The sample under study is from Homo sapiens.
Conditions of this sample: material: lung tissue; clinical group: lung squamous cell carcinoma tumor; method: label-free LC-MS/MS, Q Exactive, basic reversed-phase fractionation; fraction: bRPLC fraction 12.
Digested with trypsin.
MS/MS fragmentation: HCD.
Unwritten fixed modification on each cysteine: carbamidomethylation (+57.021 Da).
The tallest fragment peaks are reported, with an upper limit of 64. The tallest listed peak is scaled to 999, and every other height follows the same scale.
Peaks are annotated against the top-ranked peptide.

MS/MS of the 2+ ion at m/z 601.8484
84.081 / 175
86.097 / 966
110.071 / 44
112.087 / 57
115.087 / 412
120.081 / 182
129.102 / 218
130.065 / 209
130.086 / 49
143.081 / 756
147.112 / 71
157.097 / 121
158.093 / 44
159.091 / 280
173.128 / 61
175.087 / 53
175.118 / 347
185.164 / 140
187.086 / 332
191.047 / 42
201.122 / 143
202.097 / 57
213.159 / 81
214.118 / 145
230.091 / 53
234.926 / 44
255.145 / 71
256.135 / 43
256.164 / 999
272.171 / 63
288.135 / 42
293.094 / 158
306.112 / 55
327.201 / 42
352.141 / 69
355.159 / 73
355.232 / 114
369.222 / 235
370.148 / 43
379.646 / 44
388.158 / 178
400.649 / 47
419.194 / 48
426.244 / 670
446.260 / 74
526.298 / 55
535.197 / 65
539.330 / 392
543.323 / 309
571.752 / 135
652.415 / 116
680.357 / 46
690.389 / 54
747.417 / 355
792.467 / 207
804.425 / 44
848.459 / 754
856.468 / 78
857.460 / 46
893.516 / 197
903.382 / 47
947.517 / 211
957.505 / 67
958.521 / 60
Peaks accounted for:
175.12 y1
543.32 y5
690.39 y6
747.42 y7
848.46 y8
947.52 y9
143.08 b1
256.16 b2
355.23 b3
158.09 y1-NH3
526.30 y5-NH3
115.09 a1
173.13 internal VT-CO
185.16 internal LV-CO
201.12 internal VT
213.16 internal LV
86.10 imm. L/I
112.09 imm. R-NH3
120.08 imm. F
Peptide call: [Carbamyl]-VLVTGFPASLR
Estimated confidence: very high, 99%
Mods: carbamylation on the N-terminus
Formula: C55H91N15O15
Calculated monoisotopic mass: 1201.6819 Da
Share of listed intensity explained: 53%
Backbone bonds with an ion: 7 of 10
From protein: Interferon-induced 35 kDa protein (IFI35, P80217)
Species: Homo sapiens
Observed mass: 1201.682 Da